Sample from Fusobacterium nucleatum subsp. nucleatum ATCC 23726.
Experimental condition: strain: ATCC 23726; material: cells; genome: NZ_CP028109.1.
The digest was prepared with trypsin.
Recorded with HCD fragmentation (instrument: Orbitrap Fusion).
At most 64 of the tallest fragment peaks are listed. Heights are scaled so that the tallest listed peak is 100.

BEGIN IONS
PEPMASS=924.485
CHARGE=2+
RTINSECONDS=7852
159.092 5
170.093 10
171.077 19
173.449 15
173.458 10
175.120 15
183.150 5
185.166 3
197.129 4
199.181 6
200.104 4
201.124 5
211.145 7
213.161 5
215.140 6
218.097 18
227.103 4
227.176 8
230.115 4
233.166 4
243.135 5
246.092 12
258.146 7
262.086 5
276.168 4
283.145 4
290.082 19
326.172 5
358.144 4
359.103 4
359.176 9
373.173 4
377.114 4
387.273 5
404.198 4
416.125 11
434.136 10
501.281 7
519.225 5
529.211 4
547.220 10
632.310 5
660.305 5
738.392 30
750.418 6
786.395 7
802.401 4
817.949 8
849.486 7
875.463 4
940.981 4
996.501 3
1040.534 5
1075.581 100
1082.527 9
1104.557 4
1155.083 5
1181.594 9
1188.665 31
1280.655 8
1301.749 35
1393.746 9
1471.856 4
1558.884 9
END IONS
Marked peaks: 175.120 [y1 +R] | 387.273 [y3 +LV] | 750.418 [y6 +AYE] | 849.486 [y7 +V] | 1075.581 [y9 +PE] | 1188.665 [y10 +L] | 1301.749 [y11 +L] | 1471.856 [y13 +GI] | 1558.884 [y14 +S] | 290.082 [b2 +[Carbamyl]-DM] | 377.114 [b3 +S] | 434.136 [b4 +G] | 547.220 [b5 +I] | 660.305 [b6 +L] | 359.103 [b3-H2O] | 416.125 [b4-H2O] | 529.211 [b5-H2O] | 262.086 [a2] | 519.225 [a5] | 632.310 [a6] | 183.150 [int(LP-CO)] | 185.166 [int(LV-CO)] | 199.181 [int(IL-CO)] | 211.145 [int(LP)] | 213.161 [int(LV)] | 215.140 [int(EL-CO)] | 227.103 [int(PE)] | 227.176 [int(IL)] | 243.135 [int(EL)] | 258.146 [int(SGI)] | 326.172 [int(PEV)]
Assignment: [Carbamyl]-DMSGILLPEVAYELVR
Reliability: high
Formula: C82H134N20O26S
Matched intensity: 58%
Bond coverage: 10 of 15
Protein: HMGL-like protein (oadA, D5RB19)
Organism: Fusobacterium nucleatum